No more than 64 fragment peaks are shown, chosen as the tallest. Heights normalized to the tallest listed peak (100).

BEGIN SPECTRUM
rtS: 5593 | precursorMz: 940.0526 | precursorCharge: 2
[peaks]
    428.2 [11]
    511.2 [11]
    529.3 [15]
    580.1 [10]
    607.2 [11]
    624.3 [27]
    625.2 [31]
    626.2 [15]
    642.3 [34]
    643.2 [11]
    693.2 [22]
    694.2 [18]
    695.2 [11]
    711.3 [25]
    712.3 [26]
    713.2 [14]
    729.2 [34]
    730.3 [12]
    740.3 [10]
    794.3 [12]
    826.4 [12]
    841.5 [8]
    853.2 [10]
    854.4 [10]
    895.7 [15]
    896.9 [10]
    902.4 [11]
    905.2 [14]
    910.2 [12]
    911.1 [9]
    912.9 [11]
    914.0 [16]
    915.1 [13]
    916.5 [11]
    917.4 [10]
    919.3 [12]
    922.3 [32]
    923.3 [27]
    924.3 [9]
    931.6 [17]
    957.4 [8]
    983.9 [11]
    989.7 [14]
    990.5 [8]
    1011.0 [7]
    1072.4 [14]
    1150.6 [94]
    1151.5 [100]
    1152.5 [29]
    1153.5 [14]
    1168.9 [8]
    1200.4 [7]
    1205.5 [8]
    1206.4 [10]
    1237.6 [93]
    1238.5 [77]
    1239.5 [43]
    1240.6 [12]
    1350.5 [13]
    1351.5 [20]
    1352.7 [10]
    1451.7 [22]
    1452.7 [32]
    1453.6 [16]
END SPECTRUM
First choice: ITNVTLSPSIIFGYLLK [90%]
Formula: C90H147N19O24; Theoretical neutral mass: 1878.0866 Da; Explained intensity: 44%; Bond coverage: 6 of 16; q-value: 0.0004; Observed mass: 1878.091 Da
Identified fragments: y6 740.3, y10 1150.6, y11 1237.6, y13 1451.7, b4 428.2, b5 529.3, b6 642.3, b7 729.2, b8 826.4, b5-H2O 511.2, b6-H2O 624.3, b6-NH3 625.2, b7-H2O 711.3, b7-NH3 712.3, b6-NH3 isotope 626.2, b6 isotope 643.2, b7-NH3 isotope 713.2, b7 isotope 730.3, y11 isotope 1238.5

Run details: The digest was prepared with trypsin. The experiment used CID for fragmentation. MS2 resolution: low (0.5 m/z tolerance).